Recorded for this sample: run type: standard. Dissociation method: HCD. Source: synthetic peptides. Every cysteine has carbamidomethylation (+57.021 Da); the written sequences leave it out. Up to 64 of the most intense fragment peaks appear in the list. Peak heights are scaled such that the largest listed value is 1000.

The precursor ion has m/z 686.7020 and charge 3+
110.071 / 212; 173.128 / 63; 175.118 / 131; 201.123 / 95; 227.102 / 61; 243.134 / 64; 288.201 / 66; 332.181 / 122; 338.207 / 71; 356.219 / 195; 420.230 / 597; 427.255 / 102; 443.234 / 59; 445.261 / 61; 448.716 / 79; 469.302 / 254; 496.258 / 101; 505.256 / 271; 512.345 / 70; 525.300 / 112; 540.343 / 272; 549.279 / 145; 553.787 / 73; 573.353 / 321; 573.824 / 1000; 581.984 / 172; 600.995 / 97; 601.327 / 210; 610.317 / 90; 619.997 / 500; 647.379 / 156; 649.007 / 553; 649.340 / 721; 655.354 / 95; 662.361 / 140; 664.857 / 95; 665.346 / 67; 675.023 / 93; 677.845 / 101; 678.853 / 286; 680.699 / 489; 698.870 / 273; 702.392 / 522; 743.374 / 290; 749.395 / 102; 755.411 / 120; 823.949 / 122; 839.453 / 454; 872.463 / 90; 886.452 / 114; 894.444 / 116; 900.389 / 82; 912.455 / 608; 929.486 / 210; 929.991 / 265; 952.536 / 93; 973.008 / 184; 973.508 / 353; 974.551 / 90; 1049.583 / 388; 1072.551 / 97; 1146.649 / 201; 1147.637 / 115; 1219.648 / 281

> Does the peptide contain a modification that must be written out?
No, nothing to report.

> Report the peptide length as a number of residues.
18 residues long.

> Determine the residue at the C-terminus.
Arginine (R).

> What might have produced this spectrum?
ISGGPHISYPPLHEWVLR - secure

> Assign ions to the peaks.
110.071: H immonium
173.128: a2+
175.118: y1+
201.123: b2+
288.201: y2+
420.230: y6++
496.258: b10-H2O++
505.256: b10++
525.300: y8++
549.279: b6+
553.787: b11++
573.353: y4+
573.824: y9++
601.327: b12-H2O++
610.317: b12++
619.997: y16+++
649.007: y17+++
649.340: y17+++ isotope
655.354: y10++
662.361: b7+
678.853: b13++
680.699: precursor-H2O+++
698.870: y11++
702.392: y5+
743.374: b14++
749.395: b8+
755.411: y12++
823.949: y13++
839.453: y6+
872.463: y14++
894.444: b9-H2O+
912.455: b9+
929.486: y16++
929.991: y16++ isotope
952.536: y7+
973.008: y17++
973.508: y17++ isotope
1049.583: y8+
1146.649: y9+
1219.648: b12+